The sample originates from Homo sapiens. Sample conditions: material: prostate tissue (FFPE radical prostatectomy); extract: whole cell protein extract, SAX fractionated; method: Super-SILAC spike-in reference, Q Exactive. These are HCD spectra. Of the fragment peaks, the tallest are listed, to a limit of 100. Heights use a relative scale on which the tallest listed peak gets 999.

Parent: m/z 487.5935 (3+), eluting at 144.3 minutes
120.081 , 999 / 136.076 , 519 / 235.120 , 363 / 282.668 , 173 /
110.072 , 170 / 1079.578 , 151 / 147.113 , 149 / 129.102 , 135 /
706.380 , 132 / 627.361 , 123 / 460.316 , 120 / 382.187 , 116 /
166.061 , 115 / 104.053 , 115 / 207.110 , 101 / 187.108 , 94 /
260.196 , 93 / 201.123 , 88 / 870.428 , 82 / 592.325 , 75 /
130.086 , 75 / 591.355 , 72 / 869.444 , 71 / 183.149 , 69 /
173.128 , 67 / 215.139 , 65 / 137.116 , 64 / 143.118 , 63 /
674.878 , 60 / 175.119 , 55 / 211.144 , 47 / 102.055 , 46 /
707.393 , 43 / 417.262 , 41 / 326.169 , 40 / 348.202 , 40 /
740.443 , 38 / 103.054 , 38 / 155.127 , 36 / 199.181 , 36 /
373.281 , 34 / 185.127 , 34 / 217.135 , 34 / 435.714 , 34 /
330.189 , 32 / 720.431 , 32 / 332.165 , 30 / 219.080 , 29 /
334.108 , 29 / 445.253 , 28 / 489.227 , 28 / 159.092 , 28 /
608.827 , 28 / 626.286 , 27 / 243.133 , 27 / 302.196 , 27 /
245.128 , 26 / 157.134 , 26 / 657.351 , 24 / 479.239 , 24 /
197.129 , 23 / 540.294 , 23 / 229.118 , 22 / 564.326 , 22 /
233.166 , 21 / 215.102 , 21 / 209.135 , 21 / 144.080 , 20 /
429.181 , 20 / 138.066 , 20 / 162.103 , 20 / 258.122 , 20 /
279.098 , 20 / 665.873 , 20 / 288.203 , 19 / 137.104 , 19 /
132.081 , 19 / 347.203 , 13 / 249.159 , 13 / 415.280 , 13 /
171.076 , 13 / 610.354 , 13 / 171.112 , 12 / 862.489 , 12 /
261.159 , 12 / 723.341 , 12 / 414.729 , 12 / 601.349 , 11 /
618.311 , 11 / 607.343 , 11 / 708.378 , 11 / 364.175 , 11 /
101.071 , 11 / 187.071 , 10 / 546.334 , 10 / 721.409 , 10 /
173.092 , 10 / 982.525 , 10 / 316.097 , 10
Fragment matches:
104.053 → Imm-M
110.072 → Imm-H
120.081 → Imm-F
129.102 → y1-H2O
130.086 → y1-NH3
136.076 → Imm-Y
147.113 → y1
173.128 → SL-CO internal
183.149 → PL-CO internal
201.123 → SL internal
211.144 → PL internal
217.135 → a2
219.080 → MS internal
235.120 → PH internal
245.128 → b2
260.196 → y2
279.098 → YD internal
316.097 → DMS-H2O internal
332.165 → MSL internal
334.108 → DMS internal
348.202 → HPL internal
364.175 → b3-H2O
373.281 → y3
382.187 → b3
435.714 → b7++
445.253 → PHPL internal
460.316 → y4
479.239 → b4
540.294 → y9++
564.326 → a5
591.355 → y5
592.325 → b5
608.827 → y10++
657.351 → y11++
706.380 → y6
723.341 → PHPLYD internal
869.444 → y7
982.525 → y8
1079.578 → y9
Best match: FPHPLYDMSLLK
ID confidence: very high
Close rivals: none close
PTMs: none | Error: +3.6 ppm | Matched intensity: 66% | Precursor neutral mass: 1459.759 Da | Stretches of unproven order: none